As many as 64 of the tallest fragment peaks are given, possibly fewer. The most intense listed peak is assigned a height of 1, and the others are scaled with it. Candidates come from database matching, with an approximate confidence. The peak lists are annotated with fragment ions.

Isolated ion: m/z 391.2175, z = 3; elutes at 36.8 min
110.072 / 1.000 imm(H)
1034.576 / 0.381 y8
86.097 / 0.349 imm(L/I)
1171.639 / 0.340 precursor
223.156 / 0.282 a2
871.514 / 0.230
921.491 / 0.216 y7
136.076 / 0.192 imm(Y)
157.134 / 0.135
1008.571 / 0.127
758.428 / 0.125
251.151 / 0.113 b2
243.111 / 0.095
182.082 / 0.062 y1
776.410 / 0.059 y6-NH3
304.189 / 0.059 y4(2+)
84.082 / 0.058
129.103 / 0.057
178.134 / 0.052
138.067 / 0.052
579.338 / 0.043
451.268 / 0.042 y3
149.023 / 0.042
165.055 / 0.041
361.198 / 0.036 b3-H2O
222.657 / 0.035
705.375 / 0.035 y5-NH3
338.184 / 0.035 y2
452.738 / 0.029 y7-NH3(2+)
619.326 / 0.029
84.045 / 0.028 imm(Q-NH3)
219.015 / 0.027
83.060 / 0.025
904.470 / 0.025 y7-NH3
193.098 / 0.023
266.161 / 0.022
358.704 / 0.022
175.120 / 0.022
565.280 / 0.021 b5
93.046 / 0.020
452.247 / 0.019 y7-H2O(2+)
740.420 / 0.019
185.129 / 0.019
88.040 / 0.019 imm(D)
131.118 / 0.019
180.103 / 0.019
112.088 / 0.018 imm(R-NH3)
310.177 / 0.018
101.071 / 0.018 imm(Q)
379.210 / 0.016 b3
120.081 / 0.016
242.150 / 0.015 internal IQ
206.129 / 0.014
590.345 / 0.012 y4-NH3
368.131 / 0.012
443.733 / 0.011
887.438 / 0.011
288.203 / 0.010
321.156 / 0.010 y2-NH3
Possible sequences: {"HIQADRLRY": "99%"}
Mods: none | Source protein: AP-4 complex subunit beta-1 (AP4B1, Q9Y6B7) | Protein positions: 21-29 | Organism: Homo sapiens | Order not shown by the fragments: A4-D5

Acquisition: The sample material stems from Homo sapiens. Sample details: extract: MHC class I immunoprecipitated peptides. Protease treatment was omitted before the peptides were measured. The peptides were measured on orbitrap.